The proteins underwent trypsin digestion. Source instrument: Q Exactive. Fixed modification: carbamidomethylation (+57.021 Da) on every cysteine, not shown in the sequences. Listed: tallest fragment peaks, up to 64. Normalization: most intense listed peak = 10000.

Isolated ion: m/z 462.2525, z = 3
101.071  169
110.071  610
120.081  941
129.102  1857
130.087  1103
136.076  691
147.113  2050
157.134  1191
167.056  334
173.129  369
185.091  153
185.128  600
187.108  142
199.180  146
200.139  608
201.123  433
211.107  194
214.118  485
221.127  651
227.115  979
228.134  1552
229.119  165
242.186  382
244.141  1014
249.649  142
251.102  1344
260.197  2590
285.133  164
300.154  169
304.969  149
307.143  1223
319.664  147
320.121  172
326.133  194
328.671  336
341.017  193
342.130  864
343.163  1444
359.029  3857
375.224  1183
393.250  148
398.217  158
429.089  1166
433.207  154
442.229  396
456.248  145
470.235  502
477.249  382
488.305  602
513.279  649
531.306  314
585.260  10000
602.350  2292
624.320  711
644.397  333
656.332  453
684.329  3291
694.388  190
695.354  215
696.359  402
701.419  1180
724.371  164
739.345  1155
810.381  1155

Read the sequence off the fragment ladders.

Since the precursor at m/z 462.2525 has charge 3+, its neutral mass is 1383.736 Da.

y series, C-terminal end first, starting from the mass of water plus a proton (19.018):
y1 147.113: +128.095 = K
y2 260.197: +113.084 = L/I
y3 375.224: +115.027 = D
y4 488.305: +113.081 = L/I
y5 602.350: +114.045 = N
y6 701.419: +99.069 = V
Between the last y ion and the whole peptide (MH+): 683.32 = unidentified residues

b ladder, starting at 1.007 for a proton, read from the N-terminus:
b2 244.141: +243.134 = a gap that fits D + K, or R + S (order open)
b4 470.235: +226.094 = a gap that fits E + P (order open)
b5 585.260: +115.025 = D
b6 684.329: +99.069 = V

Reading, N- to C-terminus: [gap 243.134][gap 226.094]DVVNLDLK (unresolved stretches are given as masses). Leu and Ile weigh the same, so both are written L.

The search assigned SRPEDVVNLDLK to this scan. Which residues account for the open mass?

Gap 243.134 -> SR (243.133)
Gap 226.094 -> PE (226.095)
Calculated mass 1383.736 Da; observed 1383.736 Da.

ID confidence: 99%
Fragment ions: 147.113 -> y1 | 260.197 -> y2 | 375.224 -> y3 | 488.305 -> y4 | 602.350 -> y5 | 701.419 -> y6 | 244.141 -> b2 | 470.235 -> b4 | 585.260 -> b5 | 684.329 -> b6 | 129.102 -> y1-H2O | 130.087 -> y1-NH3 | 242.186 -> y2-H2O | 227.115 -> b2-NH3 | 656.332 -> a6 | 456.248 -> prec-H2O³⁺ | 200.139 -> int NL-CO | 201.123 -> int LD-CO | 214.118 -> int VN | 228.134 -> int NL | 229.119 -> int LD | 342.130 -> int PED | 343.163 -> int NLD | 442.229 -> int VNLD